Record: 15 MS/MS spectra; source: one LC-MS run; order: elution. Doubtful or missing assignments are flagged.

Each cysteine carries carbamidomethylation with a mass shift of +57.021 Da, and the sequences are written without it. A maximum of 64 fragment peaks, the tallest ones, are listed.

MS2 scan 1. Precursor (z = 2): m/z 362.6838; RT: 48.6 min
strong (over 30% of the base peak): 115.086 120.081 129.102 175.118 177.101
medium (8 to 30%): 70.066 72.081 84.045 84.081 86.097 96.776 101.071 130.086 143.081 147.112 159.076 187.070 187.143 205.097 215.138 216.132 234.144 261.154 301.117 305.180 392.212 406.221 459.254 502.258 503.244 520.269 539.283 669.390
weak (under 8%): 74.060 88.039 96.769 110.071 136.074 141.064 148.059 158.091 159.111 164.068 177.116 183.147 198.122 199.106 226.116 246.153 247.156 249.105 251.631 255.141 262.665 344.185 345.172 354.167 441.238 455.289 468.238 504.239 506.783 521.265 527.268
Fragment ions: 177.101 = a2, 129.102 = y1-H2O, 120.081 = Imm-F, 503.244 = y5-NH3, 101.071 = Imm-Q, 84.081 = Imm-K-NH3, 520.269 = y5, 147.112 = y1, 392.212 = y4, 234.144 = y2, 205.097 = b2, 305.180 = y3, 502.258 = y5-H2O, 216.132 = y2-H2O, 130.086 = y1-NH3, 84.045 = Imm-Q-NH3, 251.631 = y5-H2O²⁺, 354.167 = prec-NH3²⁺
Peptide: GFQSASK 90%

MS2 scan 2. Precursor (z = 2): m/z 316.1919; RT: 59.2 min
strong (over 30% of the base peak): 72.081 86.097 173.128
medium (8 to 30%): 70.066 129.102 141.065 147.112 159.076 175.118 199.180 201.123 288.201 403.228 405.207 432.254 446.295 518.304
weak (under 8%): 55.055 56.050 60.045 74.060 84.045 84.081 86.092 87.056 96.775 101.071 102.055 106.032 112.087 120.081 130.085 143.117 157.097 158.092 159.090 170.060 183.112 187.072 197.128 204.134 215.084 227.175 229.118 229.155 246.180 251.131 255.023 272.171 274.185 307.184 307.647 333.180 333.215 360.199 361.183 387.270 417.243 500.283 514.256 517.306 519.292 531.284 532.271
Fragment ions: 86.097 = Imm-L/I, 129.102 = y1-H2O, 147.112 = y1, 84.081 = Imm-K-NH3, 74.060 = a1, 130.085 = y1-NH3, 204.134 = y2, 417.243 = y5, 197.128 = b2-H2O, 307.184 = prec-H2O²⁺
Peptide: TIAAAGK 30%

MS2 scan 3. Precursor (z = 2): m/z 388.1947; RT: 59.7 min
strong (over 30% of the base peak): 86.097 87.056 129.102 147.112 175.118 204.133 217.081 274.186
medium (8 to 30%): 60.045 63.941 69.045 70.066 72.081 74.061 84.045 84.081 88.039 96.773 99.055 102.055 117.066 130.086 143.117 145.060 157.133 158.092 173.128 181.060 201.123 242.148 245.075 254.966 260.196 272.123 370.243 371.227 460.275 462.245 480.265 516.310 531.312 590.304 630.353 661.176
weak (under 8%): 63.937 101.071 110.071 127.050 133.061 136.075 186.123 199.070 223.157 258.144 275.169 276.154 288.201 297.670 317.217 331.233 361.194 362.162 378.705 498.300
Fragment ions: 86.097 = Imm-L/I, 129.102 = y1-H2O, 147.112 = y1, 217.081 = a2, 531.312 = y5, 84.081 = Imm-K-NH3, 130.086 = y1-NH3, 88.039 = a1, 245.075 = b2, 272.123 = int. AEA, 84.045 = Imm-E-H2O, 102.055 = Imm-E, 460.275 = y4, 260.196 = y2, 331.233 = y3
Peptide: DEAEALK 85%

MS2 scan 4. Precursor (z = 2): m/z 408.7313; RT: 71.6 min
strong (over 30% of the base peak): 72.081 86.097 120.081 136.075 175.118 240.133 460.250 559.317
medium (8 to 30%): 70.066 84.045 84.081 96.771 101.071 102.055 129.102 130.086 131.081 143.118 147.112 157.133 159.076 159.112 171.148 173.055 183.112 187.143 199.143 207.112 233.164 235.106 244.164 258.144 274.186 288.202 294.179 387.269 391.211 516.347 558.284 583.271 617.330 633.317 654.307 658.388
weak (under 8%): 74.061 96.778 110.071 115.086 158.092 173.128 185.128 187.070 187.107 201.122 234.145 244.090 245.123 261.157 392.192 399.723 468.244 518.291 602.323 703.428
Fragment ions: 72.081 = Imm-V, 559.317 = y5, 460.250 = y4, 175.118 = y1, 240.133 = b3-H2O, 159.076 = b2, 274.186 = y2, 658.388 = y6, 102.055 = Imm-E, 131.081 = a2, 258.144 = b3, 84.045 = Imm-E-H2O, 158.092 = y1-NH3, 399.723 = prec-H2O²⁺
Peptide: ASVVGEVR 80%

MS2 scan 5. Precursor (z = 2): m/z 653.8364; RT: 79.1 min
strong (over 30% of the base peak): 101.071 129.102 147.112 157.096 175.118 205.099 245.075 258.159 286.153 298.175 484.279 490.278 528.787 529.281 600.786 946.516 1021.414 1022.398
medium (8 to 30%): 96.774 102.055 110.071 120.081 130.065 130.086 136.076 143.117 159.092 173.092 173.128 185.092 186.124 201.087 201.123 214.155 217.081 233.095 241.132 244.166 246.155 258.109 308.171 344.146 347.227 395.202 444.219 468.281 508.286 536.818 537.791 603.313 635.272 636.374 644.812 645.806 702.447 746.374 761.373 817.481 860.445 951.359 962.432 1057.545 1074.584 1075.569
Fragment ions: no assignments
Peptide: unidentified

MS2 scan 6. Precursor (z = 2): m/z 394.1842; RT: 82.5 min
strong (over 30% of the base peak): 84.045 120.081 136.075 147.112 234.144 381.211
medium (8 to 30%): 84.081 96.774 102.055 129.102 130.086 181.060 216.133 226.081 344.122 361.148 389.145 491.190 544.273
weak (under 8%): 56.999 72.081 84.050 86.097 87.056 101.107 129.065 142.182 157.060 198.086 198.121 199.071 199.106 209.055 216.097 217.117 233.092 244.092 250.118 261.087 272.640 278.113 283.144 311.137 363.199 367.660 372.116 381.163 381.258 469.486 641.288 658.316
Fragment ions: 234.144 = y2, 381.211 = y3, 120.081 = Imm-F, 147.112 = y1, 129.102 = y1-H2O, 84.081 = Imm-K-NH3, 130.086 = y1-NH3, 216.133 = y2-H2O, 389.145 = b4-H2O, 101.107 = Imm-K, 217.117 = y2-NH3, 363.199 = y3-H2O, 233.092 = b2
Peptide: TMSSFSK 45%

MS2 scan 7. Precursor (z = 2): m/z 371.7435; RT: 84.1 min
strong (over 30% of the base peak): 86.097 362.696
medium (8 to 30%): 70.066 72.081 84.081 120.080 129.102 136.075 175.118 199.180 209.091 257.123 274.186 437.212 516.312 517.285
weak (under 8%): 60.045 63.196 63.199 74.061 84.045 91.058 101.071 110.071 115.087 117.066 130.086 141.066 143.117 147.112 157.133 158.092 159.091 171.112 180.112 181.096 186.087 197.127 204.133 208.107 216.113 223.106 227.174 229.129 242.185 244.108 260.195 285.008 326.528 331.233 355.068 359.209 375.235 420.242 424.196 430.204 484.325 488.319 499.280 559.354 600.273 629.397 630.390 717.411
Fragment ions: 86.097 = Imm-L/I, 199.180 = a2, 129.102 = y1-H2O, 516.312 = y5, 84.081 = Imm-K-NH3, 147.112 = y1, 629.397 = y6, 227.174 = b2, 130.086 = y1-NH3, 84.045 = Imm-Q-NH3, 260.195 = y2, 499.280 = y5-NH3, 242.185 = y2-H2O, 331.233 = y3, 101.071 = Imm-Q
Peptide: LLGQALK 75%
Another precursor seems to contribute: GGAALSIR, charge 2, m/z 372.72; its peaks: 175.118 = y1, 186.087 = b3, 257.123 = b4, 375.235 = y3, 488.319 = y4, 559.354 = y5, 630.390 = y6

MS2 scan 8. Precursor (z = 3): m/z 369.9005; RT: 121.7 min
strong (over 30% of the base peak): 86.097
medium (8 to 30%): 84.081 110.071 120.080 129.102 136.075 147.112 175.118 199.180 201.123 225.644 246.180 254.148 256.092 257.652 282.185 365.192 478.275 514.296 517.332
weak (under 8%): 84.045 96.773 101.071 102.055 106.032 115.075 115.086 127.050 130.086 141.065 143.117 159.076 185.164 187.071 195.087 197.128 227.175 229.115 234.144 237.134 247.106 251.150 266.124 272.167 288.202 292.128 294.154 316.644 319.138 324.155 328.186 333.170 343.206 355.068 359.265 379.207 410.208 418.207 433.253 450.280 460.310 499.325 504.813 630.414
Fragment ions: no assignments
Peptide: not identified

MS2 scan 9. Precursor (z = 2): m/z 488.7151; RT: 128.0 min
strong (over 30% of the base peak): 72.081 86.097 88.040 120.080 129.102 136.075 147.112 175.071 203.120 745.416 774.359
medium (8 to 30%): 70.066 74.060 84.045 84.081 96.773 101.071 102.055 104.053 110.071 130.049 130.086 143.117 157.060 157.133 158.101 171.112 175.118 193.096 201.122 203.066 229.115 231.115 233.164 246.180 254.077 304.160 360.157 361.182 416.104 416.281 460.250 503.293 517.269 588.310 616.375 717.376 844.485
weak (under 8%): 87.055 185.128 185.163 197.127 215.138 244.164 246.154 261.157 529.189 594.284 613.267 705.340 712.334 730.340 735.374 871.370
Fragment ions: 175.071 = a2, 147.112 = y1, 88.040 = Imm-D, 774.359 = y7, 129.102 = y1-H2O, 70.066 = Imm-P, 84.081 = Imm-K-NH3, 130.086 = y1-NH3, 203.066 = b2, 102.055 = Imm-E, 84.045 = Imm-E-H2O, 244.164 = y2, 87.055 = Imm-N, 871.370 = y8-H2O
Peptide: SDAEESNPK 25%

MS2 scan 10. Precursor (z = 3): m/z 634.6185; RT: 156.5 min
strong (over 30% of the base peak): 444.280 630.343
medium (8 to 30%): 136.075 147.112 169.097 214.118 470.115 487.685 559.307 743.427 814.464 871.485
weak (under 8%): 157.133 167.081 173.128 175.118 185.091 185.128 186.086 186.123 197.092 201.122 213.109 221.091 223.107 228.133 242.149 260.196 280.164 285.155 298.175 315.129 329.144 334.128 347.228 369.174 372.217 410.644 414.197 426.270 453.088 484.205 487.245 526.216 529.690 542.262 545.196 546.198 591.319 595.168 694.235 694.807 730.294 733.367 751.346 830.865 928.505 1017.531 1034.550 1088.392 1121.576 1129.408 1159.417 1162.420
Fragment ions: no assignments
Peptide: none found

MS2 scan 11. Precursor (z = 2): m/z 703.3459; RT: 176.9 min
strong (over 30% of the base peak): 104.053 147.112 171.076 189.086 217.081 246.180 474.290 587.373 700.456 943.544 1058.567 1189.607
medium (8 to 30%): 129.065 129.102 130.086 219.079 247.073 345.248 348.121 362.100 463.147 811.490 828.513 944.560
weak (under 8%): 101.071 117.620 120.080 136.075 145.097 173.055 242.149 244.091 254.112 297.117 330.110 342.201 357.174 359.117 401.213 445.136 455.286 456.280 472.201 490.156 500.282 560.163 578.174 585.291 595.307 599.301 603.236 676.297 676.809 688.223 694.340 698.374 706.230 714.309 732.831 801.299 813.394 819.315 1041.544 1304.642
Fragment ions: no assignments
Peptide: not identified

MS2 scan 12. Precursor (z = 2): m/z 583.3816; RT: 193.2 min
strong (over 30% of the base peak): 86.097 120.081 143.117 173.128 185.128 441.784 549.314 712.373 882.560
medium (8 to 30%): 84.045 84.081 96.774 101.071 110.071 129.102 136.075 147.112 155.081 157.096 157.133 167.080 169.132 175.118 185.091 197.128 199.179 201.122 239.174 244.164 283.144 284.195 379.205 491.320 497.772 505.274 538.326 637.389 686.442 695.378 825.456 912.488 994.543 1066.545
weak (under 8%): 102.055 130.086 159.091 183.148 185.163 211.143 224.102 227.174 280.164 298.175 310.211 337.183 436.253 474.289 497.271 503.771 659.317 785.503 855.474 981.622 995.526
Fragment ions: no assignments
Peptide: no confident match

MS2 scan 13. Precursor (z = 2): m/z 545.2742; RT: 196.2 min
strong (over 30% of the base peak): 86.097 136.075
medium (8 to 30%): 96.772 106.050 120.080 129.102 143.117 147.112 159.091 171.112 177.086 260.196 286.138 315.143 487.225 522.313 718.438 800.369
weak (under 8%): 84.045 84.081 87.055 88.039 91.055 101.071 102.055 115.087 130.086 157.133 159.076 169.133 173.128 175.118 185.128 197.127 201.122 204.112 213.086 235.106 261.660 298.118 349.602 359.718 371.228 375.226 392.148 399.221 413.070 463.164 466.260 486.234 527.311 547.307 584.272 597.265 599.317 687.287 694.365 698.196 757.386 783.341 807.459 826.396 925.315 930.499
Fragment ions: 86.097 = Imm-L/I, 800.369 = b7, 159.091 = Imm-W, 177.086 = y2, 315.143 = b2, 106.050 = y1, 371.228 = int. SGLL, 159.076 = y2-H2O, 599.317 = int. PMSGLL, 687.287 = b6, 101.071 = Imm-Q, 298.118 = b2-NH3, 486.234 = int. PMSGL, 84.045 = Imm-Q-NH3, 88.039 = y1-H2O, 757.386 = y8-H2O, 783.341 = b7-NH3, 547.307 = y6
Peptide: WQPMSGLLAS 90%

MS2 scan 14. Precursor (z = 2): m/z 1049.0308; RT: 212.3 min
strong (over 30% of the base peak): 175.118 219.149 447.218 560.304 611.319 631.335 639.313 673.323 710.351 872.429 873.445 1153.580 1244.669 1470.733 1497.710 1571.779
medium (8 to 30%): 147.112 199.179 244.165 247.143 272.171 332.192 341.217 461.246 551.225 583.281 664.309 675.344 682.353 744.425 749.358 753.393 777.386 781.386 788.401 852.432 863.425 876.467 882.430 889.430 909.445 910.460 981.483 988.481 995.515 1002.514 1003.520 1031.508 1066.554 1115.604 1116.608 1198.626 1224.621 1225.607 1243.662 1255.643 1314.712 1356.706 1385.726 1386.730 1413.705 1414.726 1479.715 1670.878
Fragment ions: no assignments
Peptide: unassigned

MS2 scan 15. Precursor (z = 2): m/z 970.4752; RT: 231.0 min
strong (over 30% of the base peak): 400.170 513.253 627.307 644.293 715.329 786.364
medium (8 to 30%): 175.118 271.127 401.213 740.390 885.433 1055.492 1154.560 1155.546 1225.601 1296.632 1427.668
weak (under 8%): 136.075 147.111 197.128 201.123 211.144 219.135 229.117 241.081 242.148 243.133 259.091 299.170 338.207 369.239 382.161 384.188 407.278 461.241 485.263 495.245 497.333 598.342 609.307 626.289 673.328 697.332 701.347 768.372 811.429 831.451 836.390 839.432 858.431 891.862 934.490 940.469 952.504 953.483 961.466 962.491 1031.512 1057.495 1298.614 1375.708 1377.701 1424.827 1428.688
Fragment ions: no assignments
Peptide: none found

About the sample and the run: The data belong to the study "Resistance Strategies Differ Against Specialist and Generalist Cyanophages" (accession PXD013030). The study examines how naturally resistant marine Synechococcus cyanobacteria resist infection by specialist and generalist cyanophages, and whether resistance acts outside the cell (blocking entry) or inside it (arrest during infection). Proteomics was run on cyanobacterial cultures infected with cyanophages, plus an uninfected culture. Sample conditions: organism: Synechococcus; treatment: cyanophage infection. Protein digestion was performed with trypsin. For these measurements the instrument was Q Exactive and fragmentation was done by HCD.